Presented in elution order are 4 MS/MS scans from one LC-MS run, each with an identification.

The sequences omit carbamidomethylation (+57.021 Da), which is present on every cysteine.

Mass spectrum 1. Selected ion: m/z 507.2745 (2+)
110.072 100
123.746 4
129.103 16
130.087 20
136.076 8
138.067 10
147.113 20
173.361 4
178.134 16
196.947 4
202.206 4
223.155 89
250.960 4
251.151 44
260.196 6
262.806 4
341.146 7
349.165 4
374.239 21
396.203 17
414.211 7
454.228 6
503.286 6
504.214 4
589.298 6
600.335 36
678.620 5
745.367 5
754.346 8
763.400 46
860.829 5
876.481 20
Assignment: HIYPEGGLK
Posterior probability: 99%
Could also be: none close
Cleavages seen: 8 of 8
Fragment ions: 110.072 Imm-H, 223.155 a2, 763.400 y7, 251.151 b2, 600.335 y6, 374.239 y4, 147.113 y1, 130.087 y1-NH3, 876.481 y8, 396.203 b3-H2O, 129.103 y1-H2O, 754.346 b7, 136.076 Imm-Y, 341.146 PEGG internal, 414.211 b3, 454.228 PEGGL internal, 503.286 y5, 260.196 y2, 349.165 b6²⁺

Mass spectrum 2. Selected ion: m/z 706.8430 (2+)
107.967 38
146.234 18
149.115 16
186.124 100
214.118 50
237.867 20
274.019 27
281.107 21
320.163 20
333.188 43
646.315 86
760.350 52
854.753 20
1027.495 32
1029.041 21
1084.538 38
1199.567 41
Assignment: NVDGPGLNPTDGTR
Posterior probability: 90%
Could also be: none close
Cleavages seen: 5 of 13 | Taxon: Physcomitrium patens
Fragment ions: 186.124 a2, 646.315 y6, 760.350 y7, 214.118 b2, 333.188 y3, 1199.567 y12, 1084.538 y11

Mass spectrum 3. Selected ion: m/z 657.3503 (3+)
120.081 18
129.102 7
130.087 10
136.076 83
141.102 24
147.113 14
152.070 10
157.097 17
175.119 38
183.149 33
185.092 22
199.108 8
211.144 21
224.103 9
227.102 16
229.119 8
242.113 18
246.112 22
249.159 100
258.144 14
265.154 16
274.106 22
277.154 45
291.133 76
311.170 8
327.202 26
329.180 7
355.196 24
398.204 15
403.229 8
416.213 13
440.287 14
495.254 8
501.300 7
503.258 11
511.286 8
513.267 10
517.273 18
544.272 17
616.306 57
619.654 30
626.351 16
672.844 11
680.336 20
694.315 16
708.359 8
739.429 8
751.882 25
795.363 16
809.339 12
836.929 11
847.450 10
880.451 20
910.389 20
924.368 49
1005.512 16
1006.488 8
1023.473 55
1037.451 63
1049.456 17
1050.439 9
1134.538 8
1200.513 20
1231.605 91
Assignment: LPSGLSALPESAFRPGNEK
Posterior probability: 99%
Could also be: none close
Cleavages seen: 12 of 18 | Taxon: Physcomitrium patens
Fragment ions: 1231.605 y11, 616.306 y11²⁺, 183.149 a2, 619.654 y18³⁺, 327.202 a4, 751.882 y14²⁺, 355.196 b4, 211.144 b2, 880.451 y17²⁺, 242.113 PSG internal, 120.081 Imm-F, 544.272 y5, 1005.512 y9, 626.351 b7, 147.113 y1, 258.144 y2-H2O, 503.258 y9²⁺, 672.844 y12²⁺, 836.929 y16²⁺, 847.450 y7, 513.267 PSGLSA internal, 130.087 y1-NH3, 224.103 PSG-H2O internal, 708.359 y13²⁺, 739.429 b8, 129.102 y1-H2O, 329.180 GLSA internal

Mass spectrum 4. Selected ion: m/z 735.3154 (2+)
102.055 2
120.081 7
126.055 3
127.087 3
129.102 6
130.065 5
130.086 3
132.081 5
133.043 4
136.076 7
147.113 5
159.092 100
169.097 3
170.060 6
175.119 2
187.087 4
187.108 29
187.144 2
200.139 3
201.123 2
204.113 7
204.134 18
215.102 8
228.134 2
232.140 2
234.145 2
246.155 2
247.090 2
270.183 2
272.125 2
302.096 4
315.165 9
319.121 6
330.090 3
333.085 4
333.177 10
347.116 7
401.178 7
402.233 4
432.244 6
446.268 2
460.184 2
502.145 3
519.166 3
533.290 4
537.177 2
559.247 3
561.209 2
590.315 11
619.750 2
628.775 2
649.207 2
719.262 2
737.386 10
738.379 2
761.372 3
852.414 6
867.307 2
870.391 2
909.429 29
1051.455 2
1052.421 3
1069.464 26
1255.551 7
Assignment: DVWCGDFGTVEGK
Posterior probability: 90%
Could also be: none close
Cleavages seen: 11 of 12 | Taxon: Physcomitrium patens
Fragment ions: 159.092 Imm-W, 187.108 a2, 909.429 y9, 1069.464 y10, 204.134 y2, 590.315 y6, 737.386 y7, 333.177 y3, 315.165 y3-H2O, 215.102 b2, 347.116 WC internal, 1255.551 y11, 401.178 b3, 120.081 Imm-F, 129.102 y1-H2O, 852.414 y8, 319.121 WC-CO internal, 432.244 y4, 147.113 y1, 533.290 y5, 133.043 Imm-C(cam), 333.085 CGD internal, 519.166 WCGD internal, 1052.421 y10-NH3, 130.086 y1-NH3, 619.750 y11-NH3²⁺, 561.209 b4, 201.123 TV internal, 102.055 Imm-E, 1051.455 y10-H2O

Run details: Species in the dataset: Physcomitrium patens and Arabidopsis thaliana. Enzyme: trypsin. Mass spectrometer used: Q Exactive.